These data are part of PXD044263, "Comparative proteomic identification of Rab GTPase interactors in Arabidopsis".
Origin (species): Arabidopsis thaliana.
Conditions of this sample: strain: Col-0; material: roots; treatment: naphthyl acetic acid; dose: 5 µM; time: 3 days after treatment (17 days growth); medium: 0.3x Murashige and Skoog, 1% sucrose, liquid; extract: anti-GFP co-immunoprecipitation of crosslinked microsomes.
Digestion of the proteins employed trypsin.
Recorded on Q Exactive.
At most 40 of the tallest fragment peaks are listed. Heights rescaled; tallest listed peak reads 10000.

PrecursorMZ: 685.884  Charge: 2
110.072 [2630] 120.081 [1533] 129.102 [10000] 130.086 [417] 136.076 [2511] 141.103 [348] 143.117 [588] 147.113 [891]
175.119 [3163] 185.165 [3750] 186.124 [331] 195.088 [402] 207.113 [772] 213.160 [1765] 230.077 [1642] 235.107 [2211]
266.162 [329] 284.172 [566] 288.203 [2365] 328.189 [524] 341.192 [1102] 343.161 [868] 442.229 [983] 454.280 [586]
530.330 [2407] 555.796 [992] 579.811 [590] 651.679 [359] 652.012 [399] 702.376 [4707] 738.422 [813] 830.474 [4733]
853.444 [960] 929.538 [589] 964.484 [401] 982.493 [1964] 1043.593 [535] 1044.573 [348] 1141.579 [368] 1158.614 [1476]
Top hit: VLDNVKGDIELR
Estimated probability: 0.99
Modified residues: none | Chemical formula: C59H103N17O20 | Cleavages seen: 8 of 11 | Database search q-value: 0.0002 | Order not shown by the fragments: V1-L2, G7-D8, I9-E10
Ions assigned: 175.12: y1; 288.20: y2; 530.33: y4; 702.38: y6; 830.47: y7; 929.54: y8; 1043.59: y9; 1158.61: y10; 579.81: y10^2+; 213.16: b2; 328.19: b3; 442.23: b4; 1141.58: y10-17; 185.17: a2; 186.12: int. KG; 230.08: int. DN; 343.16: int. LDN